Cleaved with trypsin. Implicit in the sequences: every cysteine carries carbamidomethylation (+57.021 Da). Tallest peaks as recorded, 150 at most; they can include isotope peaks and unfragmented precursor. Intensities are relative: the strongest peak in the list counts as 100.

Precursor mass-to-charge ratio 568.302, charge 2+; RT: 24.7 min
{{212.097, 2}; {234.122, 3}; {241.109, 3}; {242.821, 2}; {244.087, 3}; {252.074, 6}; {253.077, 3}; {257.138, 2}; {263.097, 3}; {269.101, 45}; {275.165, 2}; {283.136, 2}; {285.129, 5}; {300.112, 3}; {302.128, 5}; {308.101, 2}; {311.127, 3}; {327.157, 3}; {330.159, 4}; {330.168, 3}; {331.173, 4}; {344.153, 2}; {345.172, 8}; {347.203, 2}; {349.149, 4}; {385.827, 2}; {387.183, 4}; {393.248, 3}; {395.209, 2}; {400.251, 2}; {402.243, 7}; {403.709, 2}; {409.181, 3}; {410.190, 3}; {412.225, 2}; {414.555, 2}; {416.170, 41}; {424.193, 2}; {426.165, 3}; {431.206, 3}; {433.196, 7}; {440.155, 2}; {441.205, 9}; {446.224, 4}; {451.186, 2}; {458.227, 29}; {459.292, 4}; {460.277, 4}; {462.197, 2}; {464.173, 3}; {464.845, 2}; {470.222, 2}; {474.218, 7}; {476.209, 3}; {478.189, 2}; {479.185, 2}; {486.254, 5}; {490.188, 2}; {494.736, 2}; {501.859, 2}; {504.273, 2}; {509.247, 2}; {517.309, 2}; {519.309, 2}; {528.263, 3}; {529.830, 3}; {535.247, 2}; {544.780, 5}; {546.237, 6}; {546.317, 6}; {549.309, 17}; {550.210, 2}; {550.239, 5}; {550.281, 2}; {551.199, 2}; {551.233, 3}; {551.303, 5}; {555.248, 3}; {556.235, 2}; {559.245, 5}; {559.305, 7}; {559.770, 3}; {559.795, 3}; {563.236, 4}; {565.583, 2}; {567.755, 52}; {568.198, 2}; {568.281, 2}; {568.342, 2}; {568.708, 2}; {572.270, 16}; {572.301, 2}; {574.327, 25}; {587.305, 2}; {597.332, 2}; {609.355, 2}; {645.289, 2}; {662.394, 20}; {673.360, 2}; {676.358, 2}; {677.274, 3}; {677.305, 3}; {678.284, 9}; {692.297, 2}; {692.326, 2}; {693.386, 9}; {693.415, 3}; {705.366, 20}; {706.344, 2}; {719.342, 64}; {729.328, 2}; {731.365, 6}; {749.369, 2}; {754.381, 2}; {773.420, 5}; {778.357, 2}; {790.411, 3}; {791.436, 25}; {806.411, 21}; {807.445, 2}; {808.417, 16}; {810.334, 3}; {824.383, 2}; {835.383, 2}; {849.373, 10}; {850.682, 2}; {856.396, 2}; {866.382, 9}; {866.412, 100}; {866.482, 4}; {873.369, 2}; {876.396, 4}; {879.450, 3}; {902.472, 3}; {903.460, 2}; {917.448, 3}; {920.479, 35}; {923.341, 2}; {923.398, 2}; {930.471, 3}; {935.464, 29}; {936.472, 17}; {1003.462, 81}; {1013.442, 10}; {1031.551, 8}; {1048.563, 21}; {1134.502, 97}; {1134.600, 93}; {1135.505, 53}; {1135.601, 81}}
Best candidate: SKEELFNLR, 0.90
Mods: none
Theoretical neutral mass: 1134.6033 Da
Bond coverage: 6 of 8
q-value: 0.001
Measured neutral mass: 1134.589 Da
Order not fixed by the main ion series: N7-R9
Fragment ions: b_3 = 345.172 | y_3 = 402.243 | a_4 = 446.224 | b_4 = 474.218 | y_4 = 549.309 | parent-H2O²⁺ = 559.305 | parent-NH3²⁺ = 559.795 | b_5 = 587.305 | y_5 = 662.394 | y_6-H2O = 773.420 | y_6 = 791.436 | y_7-H2O = 902.472 | y_7-NH3 = 903.460 | y_7 = 920.479 | y_8-NH3 = 1031.551 | y_8 = 1048.563 | parent = 1135.601